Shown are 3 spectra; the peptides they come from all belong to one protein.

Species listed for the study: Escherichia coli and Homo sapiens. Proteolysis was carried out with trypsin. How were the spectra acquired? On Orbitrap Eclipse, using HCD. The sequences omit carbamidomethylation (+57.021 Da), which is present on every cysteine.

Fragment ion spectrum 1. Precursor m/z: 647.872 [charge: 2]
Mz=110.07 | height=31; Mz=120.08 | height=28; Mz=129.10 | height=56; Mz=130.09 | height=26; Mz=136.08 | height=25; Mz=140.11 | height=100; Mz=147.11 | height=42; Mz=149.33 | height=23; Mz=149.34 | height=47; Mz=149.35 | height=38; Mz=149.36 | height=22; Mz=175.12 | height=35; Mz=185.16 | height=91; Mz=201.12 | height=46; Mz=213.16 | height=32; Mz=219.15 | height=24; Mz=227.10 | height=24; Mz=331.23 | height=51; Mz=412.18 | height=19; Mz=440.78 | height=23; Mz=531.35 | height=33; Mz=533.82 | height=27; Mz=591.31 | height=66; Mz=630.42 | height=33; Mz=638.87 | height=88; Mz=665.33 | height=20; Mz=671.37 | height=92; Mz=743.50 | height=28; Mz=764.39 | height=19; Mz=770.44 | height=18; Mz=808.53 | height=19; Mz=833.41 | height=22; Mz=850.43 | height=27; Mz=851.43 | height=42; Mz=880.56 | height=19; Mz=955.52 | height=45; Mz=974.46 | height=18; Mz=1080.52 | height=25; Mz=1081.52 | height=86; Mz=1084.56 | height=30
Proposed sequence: EVGEHLVSIK[Propionyl]K, probability 90%
Assigned peaks:
Mz=110.07 | height=31 | annotation=imm. H; Mz=120.08 | height=28 | annotation=n/a; Mz=129.10 | height=56 | annotation=y1-H2O; Mz=130.09 | height=26 | annotation=y1-NH3; Mz=136.08 | height=25 | annotation=n/a; Mz=140.11 | height=100 | annotation=n/a; Mz=147.11 | height=42 | annotation=y1; Mz=149.33 | height=23 | annotation=n/a; Mz=149.34 | height=47 | annotation=n/a; Mz=149.35 | height=38 | annotation=n/a; Mz=149.36 | height=22 | annotation=n/a; Mz=175.12 | height=35 | annotation=n/a; Mz=185.16 | height=91 | annotation=n/a; Mz=201.12 | height=46 | annotation=a2; Mz=213.16 | height=32 | annotation=n/a; Mz=219.15 | height=24 | annotation=n/a; Mz=227.10 | height=24 | annotation=n/a; Mz=331.23 | height=51 | annotation=y2; Mz=412.18 | height=19 | annotation=n/a; Mz=440.78 | height=23 | annotation=y7 2+; Mz=531.35 | height=33 | annotation=y4; Mz=533.82 | height=27 | annotation=y9 2+; Mz=591.31 | height=66 | annotation=n/a; Mz=630.42 | height=33 | annotation=y5; Mz=638.87 | height=88 | annotation=precursor-H2O 2+; Mz=665.33 | height=20 | annotation=b6; Mz=671.37 | height=92 | annotation=n/a; Mz=743.50 | height=28 | annotation=y6; Mz=764.39 | height=19 | annotation=b7; Mz=770.44 | height=18 | annotation=n/a; Mz=808.53 | height=19 | annotation=n/a; Mz=833.41 | height=22 | annotation=b8-H2O; Mz=850.43 | height=27 | annotation=n/a; Mz=851.43 | height=42 | annotation=b8; Mz=880.56 | height=19 | annotation=y7; Mz=955.52 | height=45 | annotation=n/a; Mz=974.46 | height=18 | annotation=n/a; Mz=1080.52 | height=25 | annotation=n/a; Mz=1081.52 | height=86 | annotation=n/a; Mz=1084.56 | height=30 | annotation=n/a

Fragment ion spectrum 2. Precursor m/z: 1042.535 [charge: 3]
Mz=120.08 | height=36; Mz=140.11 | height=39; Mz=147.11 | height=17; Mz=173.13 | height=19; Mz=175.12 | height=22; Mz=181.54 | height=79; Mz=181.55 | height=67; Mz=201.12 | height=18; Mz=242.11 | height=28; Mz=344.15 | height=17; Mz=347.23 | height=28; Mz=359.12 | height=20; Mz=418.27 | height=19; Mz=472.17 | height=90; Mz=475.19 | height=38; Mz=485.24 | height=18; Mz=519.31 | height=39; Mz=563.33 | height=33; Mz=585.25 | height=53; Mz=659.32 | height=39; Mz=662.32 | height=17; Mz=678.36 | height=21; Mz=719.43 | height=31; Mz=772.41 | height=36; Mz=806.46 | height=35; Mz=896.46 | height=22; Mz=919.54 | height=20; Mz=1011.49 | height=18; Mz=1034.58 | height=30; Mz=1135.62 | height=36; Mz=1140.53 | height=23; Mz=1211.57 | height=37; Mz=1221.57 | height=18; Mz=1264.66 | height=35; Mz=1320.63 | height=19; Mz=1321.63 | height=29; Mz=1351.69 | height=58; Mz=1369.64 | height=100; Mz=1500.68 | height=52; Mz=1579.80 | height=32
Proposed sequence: CSQVK[Propionyl]LGSAADFLLDISETDLSSLTASIK, probability 90%
Assigned peaks:
Mz=120.08 | height=36 | annotation=imm. F; Mz=140.11 | height=39 | annotation=n/a; Mz=147.11 | height=17 | annotation=y1; Mz=173.13 | height=19 | annotation=n/a; Mz=175.12 | height=22 | annotation=n/a; Mz=181.54 | height=79 | annotation=n/a; Mz=181.55 | height=67 | annotation=n/a; Mz=201.12 | height=18 | annotation=y4-NH3 2+; Mz=242.11 | height=28 | annotation=n/a; Mz=344.15 | height=17 | annotation=n/a; Mz=347.23 | height=28 | annotation=y3; Mz=359.12 | height=20 | annotation=n/a; Mz=418.27 | height=19 | annotation=y4; Mz=472.17 | height=90 | annotation=n/a; Mz=475.19 | height=38 | annotation=b4; Mz=485.24 | height=18 | annotation=b9-H2O 2+; Mz=519.31 | height=39 | annotation=y5; Mz=563.33 | height=33 | annotation=n/a; Mz=585.25 | height=53 | annotation=n/a; Mz=659.32 | height=39 | annotation=b5; Mz=662.32 | height=17 | annotation=n/a; Mz=678.36 | height=21 | annotation=n/a; Mz=719.43 | height=31 | annotation=y7; Mz=772.41 | height=36 | annotation=b6; Mz=806.46 | height=35 | annotation=y8; Mz=896.46 | height=22 | annotation=n/a; Mz=919.54 | height=20 | annotation=y9; Mz=1011.49 | height=18 | annotation=n/a; Mz=1034.58 | height=30 | annotation=y10; Mz=1135.62 | height=36 | annotation=y11; Mz=1140.53 | height=23 | annotation=n/a; Mz=1211.57 | height=37 | annotation=n/a; Mz=1221.57 | height=18 | annotation=n/a; Mz=1264.66 | height=35 | annotation=y12; Mz=1320.63 | height=19 | annotation=b12; Mz=1321.63 | height=29 | annotation=b12 isotope; Mz=1351.69 | height=58 | annotation=y13; Mz=1369.64 | height=100 | annotation=n/a; Mz=1500.68 | height=52 | annotation=n/a; Mz=1579.80 | height=32 | annotation=y15

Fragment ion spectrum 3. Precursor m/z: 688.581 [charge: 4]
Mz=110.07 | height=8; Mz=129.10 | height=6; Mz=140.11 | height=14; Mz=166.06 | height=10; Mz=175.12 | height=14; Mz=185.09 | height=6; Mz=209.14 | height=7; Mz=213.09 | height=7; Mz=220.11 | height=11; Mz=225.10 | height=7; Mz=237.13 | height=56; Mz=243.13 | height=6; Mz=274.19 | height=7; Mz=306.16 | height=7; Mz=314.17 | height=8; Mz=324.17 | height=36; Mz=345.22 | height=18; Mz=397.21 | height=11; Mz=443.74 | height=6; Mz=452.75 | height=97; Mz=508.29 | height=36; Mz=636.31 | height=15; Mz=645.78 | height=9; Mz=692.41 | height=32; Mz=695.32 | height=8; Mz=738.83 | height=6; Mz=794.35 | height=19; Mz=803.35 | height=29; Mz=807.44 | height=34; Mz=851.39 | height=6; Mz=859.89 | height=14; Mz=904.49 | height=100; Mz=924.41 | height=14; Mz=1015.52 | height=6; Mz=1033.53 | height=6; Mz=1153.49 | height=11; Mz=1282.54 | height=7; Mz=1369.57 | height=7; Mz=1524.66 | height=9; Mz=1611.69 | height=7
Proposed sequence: VHSPSGAVEECHVSELEPDK[Propionyl]YAVR, probability 90%
Assigned peaks:
Mz=110.07 | height=8 | annotation=imm. H; Mz=129.10 | height=6 | annotation=n/a; Mz=140.11 | height=14 | annotation=n/a; Mz=166.06 | height=10 | annotation=n/a; Mz=175.12 | height=14 | annotation=y1; Mz=185.09 | height=6 | annotation=int(SP); Mz=209.14 | height=7 | annotation=a2; Mz=213.09 | height=7 | annotation=int(PD); Mz=220.11 | height=11 | annotation=n/a; Mz=225.10 | height=7 | annotation=int(HS); Mz=237.13 | height=56 | annotation=b2; Mz=243.13 | height=6 | annotation=int(EL); Mz=274.19 | height=7 | annotation=y2; Mz=306.16 | height=7 | annotation=b3-H2O; Mz=314.17 | height=8 | annotation=n/a; Mz=324.17 | height=36 | annotation=b3; Mz=345.22 | height=18 | annotation=y3; Mz=397.21 | height=11 | annotation=int(PDK[Propionyl]); Mz=443.74 | height=6 | annotation=y7-H2O 2+; Mz=452.75 | height=97 | annotation=y7 2+; Mz=508.29 | height=36 | annotation=y4; Mz=636.31 | height=15 | annotation=b7; Mz=645.78 | height=9 | annotation=b12 2+; Mz=692.41 | height=32 | annotation=y5; Mz=695.32 | height=8 | annotation=b13 2+; Mz=738.83 | height=6 | annotation=b14 2+; Mz=794.35 | height=19 | annotation=b15-H2O 2+; Mz=803.35 | height=29 | annotation=b15 2+; Mz=807.44 | height=34 | annotation=y6; Mz=851.39 | height=6 | annotation=n/a; Mz=859.89 | height=14 | annotation=b16 2+; Mz=904.49 | height=100 | annotation=y7; Mz=924.41 | height=14 | annotation=b17 2+; Mz=1015.52 | height=6 | annotation=y8-H2O; Mz=1033.53 | height=6 | annotation=y8; Mz=1153.49 | height=11 | annotation=b11; Mz=1282.54 | height=7 | annotation=n/a; Mz=1369.57 | height=7 | annotation=n/a; Mz=1524.66 | height=9 | annotation=n/a; Mz=1611.69 | height=7 | annotation=n/a

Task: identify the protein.
Filamin-B (FLNB, O75369, Homo sapiens).